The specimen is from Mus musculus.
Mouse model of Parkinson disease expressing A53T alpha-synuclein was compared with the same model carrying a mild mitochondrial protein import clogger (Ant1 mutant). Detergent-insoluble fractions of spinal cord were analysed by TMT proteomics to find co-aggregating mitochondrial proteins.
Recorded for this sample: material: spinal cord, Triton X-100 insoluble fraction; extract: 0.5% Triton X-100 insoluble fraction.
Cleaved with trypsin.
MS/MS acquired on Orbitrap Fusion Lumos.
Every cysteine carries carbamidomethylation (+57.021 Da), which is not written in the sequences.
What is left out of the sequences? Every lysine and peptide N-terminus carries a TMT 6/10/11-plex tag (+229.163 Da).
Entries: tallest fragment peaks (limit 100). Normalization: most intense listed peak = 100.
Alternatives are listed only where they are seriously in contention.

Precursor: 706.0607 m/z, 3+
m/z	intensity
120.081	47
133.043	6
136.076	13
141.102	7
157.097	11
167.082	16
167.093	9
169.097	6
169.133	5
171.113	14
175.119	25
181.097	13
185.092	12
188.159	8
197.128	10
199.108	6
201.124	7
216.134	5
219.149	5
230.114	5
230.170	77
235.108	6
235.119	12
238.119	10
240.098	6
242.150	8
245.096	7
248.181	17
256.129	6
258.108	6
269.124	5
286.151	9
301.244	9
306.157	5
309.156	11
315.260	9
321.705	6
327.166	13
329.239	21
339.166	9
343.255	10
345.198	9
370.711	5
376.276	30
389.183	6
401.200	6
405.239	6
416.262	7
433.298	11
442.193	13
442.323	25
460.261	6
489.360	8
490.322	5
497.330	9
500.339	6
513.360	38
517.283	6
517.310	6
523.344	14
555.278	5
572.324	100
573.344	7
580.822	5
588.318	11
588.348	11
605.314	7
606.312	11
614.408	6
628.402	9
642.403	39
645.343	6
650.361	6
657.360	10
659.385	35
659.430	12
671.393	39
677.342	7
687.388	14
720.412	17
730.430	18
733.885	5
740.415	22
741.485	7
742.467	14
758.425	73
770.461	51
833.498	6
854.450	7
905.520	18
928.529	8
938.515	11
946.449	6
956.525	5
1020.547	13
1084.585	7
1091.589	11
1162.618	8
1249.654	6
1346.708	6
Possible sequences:
- VLAEQPSAADFVAATLQR, 99%
Modifications: only the fixed ones
Chemical formula: C91[13C]4H155N24[15N]O29
Theoretical neutral mass: 2115.1527 Da
Precursor mass error: +3.6 ppm
Backbone bonds with an ion: 15 of 17
Source protein: Rho GTPase-activating protein 32 (Arhgap32, Q811P8)
Location: 1285-1302
Taxon: Mus musculus
Observed mass: 2115.160 Da
Stretches of unproven order: F11-V12, L16-Q17
Explained peaks: y1 = 175.119, y3 = 416.262, y4 = 517.310, y5 = 588.348, y6 = 659.385, y8 = 905.520, y9 = 1020.547, y10 = 1091.589, y11 = 1162.618, y12 = 1249.654, y13 = 1346.708, b1 = 329.239, b2 = 442.323, b3 = 513.360, b4 = 642.403, b5 = 770.461, y2-NH3 = 286.151, a1 = 301.244, a4 = 614.408, a5 = 742.467, internal SAA = 230.114, internal PSA-H2O = 238.119, internal VAA = 242.150, internal PSA = 256.129, internal AAD = 258.108, internal PSAA = 327.166, internal EQPS = 442.193, F immonium = 120.081, cleaved tag = 230.170